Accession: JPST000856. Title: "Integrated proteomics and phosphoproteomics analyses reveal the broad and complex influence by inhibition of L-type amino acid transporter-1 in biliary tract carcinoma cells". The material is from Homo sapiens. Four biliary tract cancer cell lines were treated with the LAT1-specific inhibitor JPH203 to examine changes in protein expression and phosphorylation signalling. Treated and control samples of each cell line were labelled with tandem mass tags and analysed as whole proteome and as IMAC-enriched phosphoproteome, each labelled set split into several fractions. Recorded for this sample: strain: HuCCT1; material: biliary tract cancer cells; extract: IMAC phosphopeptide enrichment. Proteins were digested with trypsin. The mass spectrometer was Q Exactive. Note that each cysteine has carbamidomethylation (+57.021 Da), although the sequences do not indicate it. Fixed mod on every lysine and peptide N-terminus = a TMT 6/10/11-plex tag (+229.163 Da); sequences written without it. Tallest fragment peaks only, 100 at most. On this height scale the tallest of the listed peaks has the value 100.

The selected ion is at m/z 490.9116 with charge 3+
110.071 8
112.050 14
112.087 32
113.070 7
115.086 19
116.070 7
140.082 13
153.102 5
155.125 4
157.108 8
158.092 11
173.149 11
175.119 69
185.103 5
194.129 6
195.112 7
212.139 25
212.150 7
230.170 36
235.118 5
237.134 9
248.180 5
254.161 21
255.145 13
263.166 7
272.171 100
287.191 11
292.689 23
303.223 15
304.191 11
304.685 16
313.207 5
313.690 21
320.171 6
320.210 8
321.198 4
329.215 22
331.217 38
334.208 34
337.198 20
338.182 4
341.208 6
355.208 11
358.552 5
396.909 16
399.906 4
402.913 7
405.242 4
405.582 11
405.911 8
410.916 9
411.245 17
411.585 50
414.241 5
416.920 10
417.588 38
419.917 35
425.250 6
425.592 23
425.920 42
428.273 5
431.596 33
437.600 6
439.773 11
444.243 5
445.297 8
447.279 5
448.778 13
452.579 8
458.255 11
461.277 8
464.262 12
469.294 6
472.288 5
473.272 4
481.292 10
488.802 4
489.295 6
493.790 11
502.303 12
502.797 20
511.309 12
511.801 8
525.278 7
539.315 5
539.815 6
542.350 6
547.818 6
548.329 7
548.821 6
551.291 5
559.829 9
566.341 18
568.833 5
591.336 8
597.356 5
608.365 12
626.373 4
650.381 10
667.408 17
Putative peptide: TPRT(+79.97)PRT(+79.97)PR
Est. probability: 0.99
Modified residues: phosphorylation on T4 and phosphorylation on T7; Chemical formula: C53[13C]4H102N19[15N]O21P2; Error: +1.5 ppm; Bonds covered: 5 of 8; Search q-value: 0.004; Measured neutral mass: 1469.713 Da
Peak assignments: 272.171: y(2) | 175.119: y(1) | 331.217: b(1) | 230.170: intact tag | 334.208: b(4)-H3PO4^2 | 112.087: immonium R-NH3 | 292.689: b(3)^2 | 254.161: y(2)-H2O | 667.408: b(4)-H3PO4 | 304.685: y(5)-H3PO4^2 | 303.223: a(1) | 255.145: y(2)-NH3 | 511.309: y(4)-H3PO4 | 608.365: y(5)-H3PO4 | 158.092: y(1)-NH3 | 355.208: y(3)-H3PO4 | 458.255: prec-H3PO4^3 | 157.108: y(1)-H2O | 428.273: b(2) | 551.291: b(7)-H3PO4^2